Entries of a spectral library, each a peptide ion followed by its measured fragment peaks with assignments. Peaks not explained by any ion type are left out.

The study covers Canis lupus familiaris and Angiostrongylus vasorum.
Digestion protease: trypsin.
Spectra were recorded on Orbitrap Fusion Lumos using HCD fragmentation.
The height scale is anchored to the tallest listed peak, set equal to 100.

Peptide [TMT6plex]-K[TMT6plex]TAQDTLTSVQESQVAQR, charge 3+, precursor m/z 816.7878
175.1184 16 = y1
230.1697 9 = cleaved tag
258.1077 5 = internal QE
344.7401 4 = b2++
357.1880 4 = y3-NH3
374.2136 11 = y3
380.2596 7 = b3++
444.2886 8 = b4++
473.2824 8 = y4
501.8023 100 = b5++
543.3212 16 = b6-H2O++
552.3259 59 = b6++
587.4272 5 = b1
601.3396 4 = y5
608.8681 28 = b7++
650.3865 16 = b8-H2O++
659.3917 16 = b8++
688.3723 28 = y6
693.9026 21 = b9-H2O++
702.9078 14 = b9++
743.4374 8 = b10-H2O++
752.4431 7 = b10++
759.5116 5 = b3
811.1153 13 = precursor-NH3+++
887.5695 4 = b4
928.4504 13 = y8-NH3
945.4738 36 = y8
980.0294 4 = b14-NH3++
1002.5974 15 = b5
1044.5417 14 = y9
1103.6453 7 = b6
1114.5507 4 = y10-NH3
1131.5739 36 = y10
1216.7263 5 = b7
1232.6216 34 = y11
1345.7048 9 = y12
1446.7518 17 = y13
1561.7742 5 = y14
1760.8730 4 = y16
Est. probability: 0.99